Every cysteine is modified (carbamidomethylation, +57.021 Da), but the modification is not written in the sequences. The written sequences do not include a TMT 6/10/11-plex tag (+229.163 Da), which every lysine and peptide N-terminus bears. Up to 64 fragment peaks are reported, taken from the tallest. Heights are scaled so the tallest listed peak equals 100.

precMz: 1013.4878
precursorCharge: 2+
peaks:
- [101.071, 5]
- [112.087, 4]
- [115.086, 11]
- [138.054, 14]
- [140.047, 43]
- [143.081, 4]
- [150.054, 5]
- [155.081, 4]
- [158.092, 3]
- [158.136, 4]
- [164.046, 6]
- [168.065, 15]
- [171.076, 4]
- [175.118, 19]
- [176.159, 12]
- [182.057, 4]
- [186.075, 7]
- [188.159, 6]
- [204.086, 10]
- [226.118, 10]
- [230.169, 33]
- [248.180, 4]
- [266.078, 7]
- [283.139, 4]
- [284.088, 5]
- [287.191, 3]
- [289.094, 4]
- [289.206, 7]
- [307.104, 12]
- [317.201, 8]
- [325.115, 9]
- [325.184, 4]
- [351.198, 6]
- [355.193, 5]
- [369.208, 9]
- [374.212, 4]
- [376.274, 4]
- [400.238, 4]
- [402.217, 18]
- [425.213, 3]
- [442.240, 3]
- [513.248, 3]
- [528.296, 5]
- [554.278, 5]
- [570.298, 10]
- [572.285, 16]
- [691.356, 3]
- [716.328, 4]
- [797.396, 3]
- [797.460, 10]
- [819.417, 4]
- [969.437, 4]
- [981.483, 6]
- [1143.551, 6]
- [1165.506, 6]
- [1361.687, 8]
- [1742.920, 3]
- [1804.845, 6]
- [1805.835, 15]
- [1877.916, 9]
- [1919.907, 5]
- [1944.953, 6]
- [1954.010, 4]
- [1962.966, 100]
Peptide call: SM(ox)QYQGCEPLNVAQR
Estimated confidence: 90%
Mods: oxidation on M2
Chemical formula: C81[13C]4H137N24[15N]O28S2
Theoretical neutral mass: 2024.9611 Da
Cleavages seen: 5 of 14
Protein: Uncharacterized protein (NEMVEDRAFT_v1g213154, A7SJB9)
Position in protein: 493-507
Organism: Nematostella vectensis
Precursor neutral mass: 2024.961 Da
Peak annotations:
101.071 imm Q
112.087 imm R-NH3
158.092 y1-NH3
175.118 y1
230.169 cleaved tag
289.206 a1
317.201 b1
374.212 y3
400.238 b2-CH4SO
528.296 b3-CH4SO
570.298 y5-NH3
572.285 y10²⁺
691.356 b4-CH4SO
797.460 y7
819.417 b5-CH4SO
981.483 p-CH4SO²⁺
1143.551 y10
1165.506 b8-CH4SO

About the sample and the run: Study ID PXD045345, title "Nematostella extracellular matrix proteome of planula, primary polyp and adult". The sample comes from Nematostella vectensis. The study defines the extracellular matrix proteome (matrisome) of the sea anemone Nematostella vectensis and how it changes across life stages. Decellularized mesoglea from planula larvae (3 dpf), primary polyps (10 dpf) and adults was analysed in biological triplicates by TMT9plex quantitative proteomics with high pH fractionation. Sample conditions: material: decellularized mesoglea (extracellular matrix). Protease for the digest: trypsin. Source instrument: Q Exactive.